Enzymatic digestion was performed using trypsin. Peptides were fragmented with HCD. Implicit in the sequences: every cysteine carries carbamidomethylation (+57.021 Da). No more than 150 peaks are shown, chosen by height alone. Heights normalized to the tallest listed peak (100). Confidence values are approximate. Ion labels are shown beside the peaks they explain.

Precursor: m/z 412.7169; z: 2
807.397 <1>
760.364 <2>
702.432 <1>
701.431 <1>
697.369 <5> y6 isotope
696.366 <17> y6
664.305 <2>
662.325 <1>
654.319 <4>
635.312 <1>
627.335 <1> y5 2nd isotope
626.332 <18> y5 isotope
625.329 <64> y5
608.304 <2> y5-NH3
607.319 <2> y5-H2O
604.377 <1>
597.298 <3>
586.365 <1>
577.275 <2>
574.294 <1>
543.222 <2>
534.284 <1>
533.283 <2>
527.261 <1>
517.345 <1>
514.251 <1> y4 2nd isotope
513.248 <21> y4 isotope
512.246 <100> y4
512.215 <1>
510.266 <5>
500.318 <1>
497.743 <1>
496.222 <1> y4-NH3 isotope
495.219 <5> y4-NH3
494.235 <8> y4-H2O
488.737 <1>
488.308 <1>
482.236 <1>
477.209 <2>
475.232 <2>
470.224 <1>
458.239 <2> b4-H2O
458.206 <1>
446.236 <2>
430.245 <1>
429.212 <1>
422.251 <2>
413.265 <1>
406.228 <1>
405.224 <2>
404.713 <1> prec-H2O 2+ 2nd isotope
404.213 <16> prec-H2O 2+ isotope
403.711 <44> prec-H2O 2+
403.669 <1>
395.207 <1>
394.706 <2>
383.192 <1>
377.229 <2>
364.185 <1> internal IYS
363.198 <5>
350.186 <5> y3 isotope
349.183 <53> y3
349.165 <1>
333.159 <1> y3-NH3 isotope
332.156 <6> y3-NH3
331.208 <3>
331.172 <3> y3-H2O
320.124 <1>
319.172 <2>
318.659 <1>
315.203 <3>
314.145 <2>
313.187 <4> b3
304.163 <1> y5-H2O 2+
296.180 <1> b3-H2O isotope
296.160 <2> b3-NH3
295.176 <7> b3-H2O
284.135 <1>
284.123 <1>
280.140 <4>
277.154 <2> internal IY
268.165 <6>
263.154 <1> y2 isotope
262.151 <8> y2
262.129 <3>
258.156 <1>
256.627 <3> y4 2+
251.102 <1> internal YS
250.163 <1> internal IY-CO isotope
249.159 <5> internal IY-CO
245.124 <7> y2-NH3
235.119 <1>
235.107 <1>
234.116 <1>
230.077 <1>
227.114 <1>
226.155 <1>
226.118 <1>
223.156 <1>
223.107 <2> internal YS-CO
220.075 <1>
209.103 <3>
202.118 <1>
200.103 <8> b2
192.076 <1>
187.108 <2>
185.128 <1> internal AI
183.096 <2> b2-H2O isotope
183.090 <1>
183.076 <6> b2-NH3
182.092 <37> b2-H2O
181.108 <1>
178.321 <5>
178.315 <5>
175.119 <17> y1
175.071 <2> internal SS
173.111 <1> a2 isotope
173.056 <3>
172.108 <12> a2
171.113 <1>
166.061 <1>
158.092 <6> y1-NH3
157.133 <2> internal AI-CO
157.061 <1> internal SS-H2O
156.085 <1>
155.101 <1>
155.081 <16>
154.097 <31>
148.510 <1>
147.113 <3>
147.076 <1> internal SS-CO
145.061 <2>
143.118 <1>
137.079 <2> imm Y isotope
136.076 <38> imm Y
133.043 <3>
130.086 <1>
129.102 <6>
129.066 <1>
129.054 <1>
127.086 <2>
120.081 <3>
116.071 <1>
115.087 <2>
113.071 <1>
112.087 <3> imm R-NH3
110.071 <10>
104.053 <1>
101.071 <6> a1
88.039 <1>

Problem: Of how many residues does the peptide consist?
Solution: The peptide is 7 residues long.

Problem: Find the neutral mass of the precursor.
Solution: Result 823.419 Da; calc: (m/z − 1.00728) × 2.

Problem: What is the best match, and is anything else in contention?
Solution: {"QAIYSSR": "near certain"}
Probable second peptide in the scan: DGGSFSTR (2+), giving 173.056 b2, 230.077 b3, 363.198 y3, 510.266 y4, 597.298 y5, 654.319 y6